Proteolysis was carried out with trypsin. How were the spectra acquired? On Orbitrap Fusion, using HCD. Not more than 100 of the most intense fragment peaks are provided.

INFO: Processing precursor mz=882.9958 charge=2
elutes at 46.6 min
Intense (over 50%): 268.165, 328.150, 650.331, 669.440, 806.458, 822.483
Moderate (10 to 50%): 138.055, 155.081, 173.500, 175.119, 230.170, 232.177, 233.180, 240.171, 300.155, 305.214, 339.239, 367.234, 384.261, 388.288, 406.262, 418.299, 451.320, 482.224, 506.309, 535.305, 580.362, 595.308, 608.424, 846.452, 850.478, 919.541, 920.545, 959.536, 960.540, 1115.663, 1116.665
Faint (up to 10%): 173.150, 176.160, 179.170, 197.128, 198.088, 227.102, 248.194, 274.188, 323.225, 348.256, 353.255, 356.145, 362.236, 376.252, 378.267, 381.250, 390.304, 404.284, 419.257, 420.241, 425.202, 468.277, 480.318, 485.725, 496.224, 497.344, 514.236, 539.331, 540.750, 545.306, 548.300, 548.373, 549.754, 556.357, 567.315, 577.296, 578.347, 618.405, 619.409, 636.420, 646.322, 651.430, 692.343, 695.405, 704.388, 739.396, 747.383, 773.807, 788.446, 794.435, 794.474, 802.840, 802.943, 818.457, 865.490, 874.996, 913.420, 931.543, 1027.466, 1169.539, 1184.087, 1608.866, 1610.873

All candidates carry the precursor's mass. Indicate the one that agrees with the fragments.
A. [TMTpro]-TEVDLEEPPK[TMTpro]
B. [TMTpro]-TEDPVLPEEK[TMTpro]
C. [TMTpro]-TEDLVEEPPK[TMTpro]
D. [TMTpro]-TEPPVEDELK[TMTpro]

[TMTpro]-TEDPVLPEEK[TMTpro], labeled B. Matched b and y ions per candidate: 4 for A, 11 for B, 6 for C and 4 for D.

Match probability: 99%
Fragment ions:
* 305.214 = tag ion
* 356.145 = int(PEE)
* 378.267 = a1
* 406.262 = b1
* 451.320 = y1
* 535.305 = b2
* 580.362 = y2
* 650.331 = b3
* 747.383 = b4
* 788.446 = y4-H2O
* 806.458 = y4
* 818.457 = a5
* 846.452 = b5
* 919.541 = y5
* 931.543 = a6
* 959.536 = b6
* 1115.663 = y7